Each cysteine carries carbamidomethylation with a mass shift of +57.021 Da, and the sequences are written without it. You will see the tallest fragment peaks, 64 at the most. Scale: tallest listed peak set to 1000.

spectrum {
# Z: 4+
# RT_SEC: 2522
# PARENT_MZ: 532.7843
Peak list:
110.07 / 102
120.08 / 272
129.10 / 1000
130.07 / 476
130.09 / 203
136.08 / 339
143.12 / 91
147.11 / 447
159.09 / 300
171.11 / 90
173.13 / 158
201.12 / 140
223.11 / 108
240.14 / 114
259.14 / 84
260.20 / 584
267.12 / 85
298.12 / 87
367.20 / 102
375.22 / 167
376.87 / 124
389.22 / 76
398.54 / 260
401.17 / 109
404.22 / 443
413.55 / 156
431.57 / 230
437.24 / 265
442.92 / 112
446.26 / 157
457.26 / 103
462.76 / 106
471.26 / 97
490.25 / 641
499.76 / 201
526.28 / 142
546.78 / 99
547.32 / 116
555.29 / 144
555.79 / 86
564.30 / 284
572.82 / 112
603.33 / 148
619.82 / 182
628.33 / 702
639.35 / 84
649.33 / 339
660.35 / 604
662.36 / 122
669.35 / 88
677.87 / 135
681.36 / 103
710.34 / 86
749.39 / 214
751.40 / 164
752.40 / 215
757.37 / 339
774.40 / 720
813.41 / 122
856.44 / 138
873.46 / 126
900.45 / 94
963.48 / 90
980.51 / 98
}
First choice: KFTGIKHEWQVNGLDDIK (almost certain)
PTMs: none | Formula: C97H150N26O28 | Theoretical neutral mass: 2127.1113 Da | Precursor mass error: -1.5 ppm | Bond coverage: 11 of 17 | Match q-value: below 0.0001 | Neutral mass: 2127.108 Da | Order taken from the database: K1-I5, K6-E8
Peak annotations: 110.07 = H immonium, 120.08 = F immonium, 129.10 = y1-H2O, 130.09 = y1-NH3, 143.12 = GI-CO internal, 147.11 = y1, 159.09 = W immonium, 171.11 = GI internal, 259.14 = b2-NH3, 260.20 = y2, 375.22 = y3, 401.17 = GLDD internal, 437.24 = y8²⁺, 462.76 = b8-NH3²⁺, 471.26 = b8²⁺, 490.25 = y4, 547.32 = b5, 555.29 = b9-H2O²⁺, 555.79 = b9-NH3²⁺, 564.30 = b9²⁺, 603.33 = y5, 619.82 = b10-NH3²⁺, 628.33 = b10²⁺, 660.35 = y6, 669.35 = b11-NH3²⁺, 677.87 = b11²⁺, 757.37 = y7-NH3, 774.40 = y7, 856.44 = y8-NH3, 873.46 = y8

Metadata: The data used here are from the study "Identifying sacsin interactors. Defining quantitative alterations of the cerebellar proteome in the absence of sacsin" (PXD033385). The study's record names Homo sapiens and Mus musculus. Conditions of this sample: strain: C57BL/6; material: cerebellum; genotype: Sacs knockout; extract: whole tissue lysate (8 M urea); method: Orbitrap Exploris 480. Protease used: trypsin. Which fragmentation method? HCD.